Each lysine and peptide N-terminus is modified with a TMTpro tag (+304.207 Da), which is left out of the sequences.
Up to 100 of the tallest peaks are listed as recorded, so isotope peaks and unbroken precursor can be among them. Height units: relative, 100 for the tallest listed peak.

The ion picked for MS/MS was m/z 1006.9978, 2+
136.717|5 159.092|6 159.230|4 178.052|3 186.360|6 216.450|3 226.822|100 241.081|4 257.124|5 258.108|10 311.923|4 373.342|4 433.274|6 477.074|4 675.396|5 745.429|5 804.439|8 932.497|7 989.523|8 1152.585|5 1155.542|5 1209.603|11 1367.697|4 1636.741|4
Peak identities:
159.09: imm. W
257.12: y2-H2O
258.11: y2-NH3
433.27: b1
675.40: b3
804.44: b4
932.50: b5
989.52: b6
1152.59: b7
1209.60: b8
Ranked matches: {"QLEEQGYGWLTEQQ": "99%"}
Theoretical neutral mass: 2011.9812 Da
Mass error: -0.1 ppm
Share of listed intensity explained: 31%
Bonds covered: 7 of 13

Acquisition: Protease used: trypsin. Data acquired on Orbitrap Fusion Lumos.